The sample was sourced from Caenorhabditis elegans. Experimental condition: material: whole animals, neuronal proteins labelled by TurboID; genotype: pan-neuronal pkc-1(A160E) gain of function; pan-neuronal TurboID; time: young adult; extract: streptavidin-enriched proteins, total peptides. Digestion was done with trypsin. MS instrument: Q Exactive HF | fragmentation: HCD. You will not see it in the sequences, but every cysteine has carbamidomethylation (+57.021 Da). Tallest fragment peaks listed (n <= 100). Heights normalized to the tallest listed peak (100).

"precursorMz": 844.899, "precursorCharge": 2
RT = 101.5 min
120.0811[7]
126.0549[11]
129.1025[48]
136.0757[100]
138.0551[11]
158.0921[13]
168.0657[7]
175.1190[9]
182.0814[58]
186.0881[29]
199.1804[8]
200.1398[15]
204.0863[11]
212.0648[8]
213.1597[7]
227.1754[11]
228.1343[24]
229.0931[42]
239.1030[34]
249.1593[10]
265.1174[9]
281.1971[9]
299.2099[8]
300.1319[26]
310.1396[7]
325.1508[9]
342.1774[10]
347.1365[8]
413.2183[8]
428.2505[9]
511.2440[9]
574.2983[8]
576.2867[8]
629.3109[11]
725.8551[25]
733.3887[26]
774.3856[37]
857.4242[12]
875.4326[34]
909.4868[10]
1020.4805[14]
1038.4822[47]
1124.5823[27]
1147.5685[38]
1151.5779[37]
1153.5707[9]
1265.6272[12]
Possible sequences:
1. KAVESMQTYLNNAGY: 99%
Modified residues: none; Calculated mass: 1687.7876 Da; Matched intensity: 69%; Protein match: Profilin-1 (pfn-1, Q9XW16); Protein positions: 118-132
Peak identities: 136.0757: Imm-Y; 158.0921: internal NA-CO; 182.0814: y1; 186.0881: internal NA; 200.1398: b2; 228.1343: internal LN; 229.0931: internal NN; 239.1030: y2; 265.1174: internal TY; 281.1971: b3-H2O; 299.2099: b3; 300.1319: internal NNA; 310.1396: y3; 342.1774: internal LNN; 347.1365: internal SMQ; 413.2183: internal LNNA; 428.2505: b4; 511.2440: b9-NH3²⁺; 576.2867: b10²⁺; 725.8551: b13²⁺; 774.3856: b7; 857.4242: b8-H2O; 875.4326: b8; 1020.4805: b9-H2O; 1038.4822: b9; 1151.5779: b10; 1265.6272: b11